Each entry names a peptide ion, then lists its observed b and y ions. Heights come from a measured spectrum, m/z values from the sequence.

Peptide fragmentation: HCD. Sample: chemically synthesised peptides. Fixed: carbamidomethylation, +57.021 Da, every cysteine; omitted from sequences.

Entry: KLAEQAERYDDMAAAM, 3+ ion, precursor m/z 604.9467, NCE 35
Masse 150.058, Int. 100 y1
Masse 221.095, Int. 37 y2
Masse 242.186, Int. 4 b2
Masse 292.133, Int. 2 y3
Masse 313.223, Int. 3 b3
Masse 442.266, Int. 1 b4
Masse 545.288, Int. 1 b9 2+
Masse 570.325, Int. 1 b5
Masse 602.801, Int. 6 b10 2+
Masse 641.362, Int. 2 b6
Masse 660.315, Int. 55 b11 2+
Masse 725.835, Int. 33 b12 2+
Masse 761.354, Int. 50 b13 2+
Masse 770.404, Int. 1 b7
Masse 796.872, Int. 24 b14 2+
Masse 832.391, Int. 4 b15 2+
Masse 926.505, Int. 1 b8
Masse 1204.596, Int. 1 b10
Masse 1319.623, Int. 1 b11

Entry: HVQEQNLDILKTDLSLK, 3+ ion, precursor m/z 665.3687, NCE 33
Masse 147.113, Int. 44 y1
Masse 237.135, Int. 78 b2
Masse 260.197, Int. 22 y2
Masse 311.651, Int. 4 b5 2+
Masse 347.229, Int. 16 y3
Masse 365.193, Int. 18 b3
Masse 368.672, Int. 14 b6 2+
Masse 402.745, Int. 10 y7 2+
Masse 425.214, Int. 10 b7 2+
Masse 459.287, Int. 15 y8 2+
Masse 460.313, Int. 40 y4
Masse 482.728, Int. 4 b8 2+
Masse 494.236, Int. 20 b4
Masse 515.829, Int. 16 y9 2+
Masse 573.342, Int. 3 y10 2+
Masse 575.340, Int. 11 y5
Masse 622.294, Int. 33 b5
Masse 676.388, Int. 72 y6
Masse 710.383, Int. 3 b12 2+
Masse 736.337, Int. 57 b6
Masse 750.935, Int. 3 y13 2+
Masse 767.897, Int. 14 b13 2+
Masse 804.483, Int. 66 y7
Masse 815.457, Int. 11 y14 2+
Masse 849.421, Int. 13 b7
Masse 867.955, Int. 3 b15 2+
Masse 879.486, Int. 19 y15 2+
Masse 917.567, Int. 58 y8
Masse 929.020, Int. 16 y16 2+
Masse 964.448, Int. 100 b8
Masse 1030.651, Int. 22 y9
Masse 1077.532, Int. 40 b9
Masse 1145.678, Int. 37 y10
Masse 1190.616, Int. 25 b10
Masse 1258.762, Int. 9 y11
Masse 1372.805, Int. 3 y12
Masse 1500.863, Int. 3 y13

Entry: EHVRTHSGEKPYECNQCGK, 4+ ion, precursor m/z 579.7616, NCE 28
Masse 147.113, Int. 11 y1
Masse 204.134, Int. 16 y2
Masse 267.109, Int. 37 b2
Masse 364.165, Int. 16 y3
Masse 380.696, Int. 19 b6 2+
Masse 474.569, Int. 8 b12 3+
Masse 492.223, Int. 6 y4
Masse 517.244, Int. 11 b9 2+
Masse 517.583, Int. 14 b13 3+
Masse 565.240, Int. 12 y14 3+
Masse 578.232, Int. 15 y9 2+
Masse 581.292, Int. 11 b10 2+
Masse 606.266, Int. 11 y5
Masse 608.941, Int. 8 b15 3+
Masse 650.956, Int. 36 y16 3+
Masse 651.627, Int. 28 b16 3+
Masse 683.979, Int. 100 y17 3+
Masse 735.311, Int. 19 y12 2+
Masse 766.297, Int. 20 y6
Masse 778.827, Int. 46 y13 2+
Masse 895.340, Int. 14 y7
Masse 1155.456, Int. 8 y9

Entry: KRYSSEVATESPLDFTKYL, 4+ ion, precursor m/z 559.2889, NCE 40
Masse 132.102, Int. 100 y1
Masse 285.203, Int. 11 b2
Masse 295.165, Int. 51 y2
Masse 336.192, Int. 6 y5 2+
Masse 376.190, Int. 50 b6 2+
Masse 423.260, Int. 73 y3
Masse 425.725, Int. 59 b7 2+
Masse 448.267, Int. 5 b3
Masse 461.243, Int. 62 b8 2+
Masse 498.774, Int. 28 y8 2+
Masse 511.767, Int. 51 b9 2+
Masse 524.308, Int. 48 y4
Masse 535.299, Int. 12 b4
Masse 576.288, Int. 76 b10 2+
Masse 619.804, Int. 55 b11 2+
Masse 622.331, Int. 14 b5
Masse 671.376, Int. 32 y5
Masse 751.373, Int. 90 b6
Masse 786.403, Int. 53 y6
Masse 850.442, Int. 71 b7
Masse 899.487, Int. 10 y7
Masse 921.479, Int. 76 b8
Masse 1022.527, Int. 12 b9
Masse 1151.569, Int. 13 b10

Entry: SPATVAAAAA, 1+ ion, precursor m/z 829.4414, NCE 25
Masse 256.129, Int. 5 b3
Masse 357.177, Int. 13 b4
Masse 456.245, Int. 29 b5
Masse 473.272, Int. 5 y6
Masse 527.282, Int. 45 b6
Masse 598.320, Int. 70 b7
Masse 669.357, Int. 100 b8
Masse 740.394, Int. 81 b9